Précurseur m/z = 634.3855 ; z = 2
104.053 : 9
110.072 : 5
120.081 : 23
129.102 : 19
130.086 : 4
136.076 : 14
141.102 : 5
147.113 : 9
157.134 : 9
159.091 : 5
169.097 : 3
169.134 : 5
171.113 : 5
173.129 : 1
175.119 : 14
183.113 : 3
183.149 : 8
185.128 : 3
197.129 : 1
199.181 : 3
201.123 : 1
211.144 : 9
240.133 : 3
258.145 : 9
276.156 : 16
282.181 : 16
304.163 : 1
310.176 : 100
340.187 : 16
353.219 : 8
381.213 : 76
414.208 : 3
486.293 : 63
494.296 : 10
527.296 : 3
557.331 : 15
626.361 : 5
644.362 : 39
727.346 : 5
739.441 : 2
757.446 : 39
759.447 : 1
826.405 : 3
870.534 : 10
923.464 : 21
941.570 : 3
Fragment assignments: y1-H2O (129.102), y1-NH3 (130.086), int. AP-CO (141.102), y1 (147.113), int. AL-CO (157.134), int. AP (169.097), int. VA (171.113), int. LS-CO (173.129), int. LS-H2O (183.113), int. PL-CO (183.149), int. AL (185.128), int. LS (201.123), int. PL (211.144), y2-H2O (258.145), y2 (276.156), int. APL (282.181), b3-NH3 (310.176), int. PLE (340.187), b4-NH3 (381.213), y4 (486.293), b5-NH3 (494.296), y5 (557.331), y6 (644.362), y7-H2O (739.441), y7 (757.446), y8 (870.534), y9 (941.570)
Suggested sequence: QVVALLSAPLEK - 99%
Molecular formula: C58H102N14O17
Mass error: +1.3 ppm
Bond coverage: 8 of 11

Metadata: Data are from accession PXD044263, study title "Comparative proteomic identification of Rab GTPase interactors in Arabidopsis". Origin (species): Arabidopsis thaliana. Sample conditions: strain: Col-0; material: roots; treatment: naphthyl acetic acid; dose: 5 µM; time: 3 days after treatment (17 days growth); medium: 0.3x Murashige and Skoog, 1% sucrose, liquid; extract: anti-GFP co-immunoprecipitation of crosslinked microsomes. Protease used: trypsin. Spectra were acquired on Q Exactive.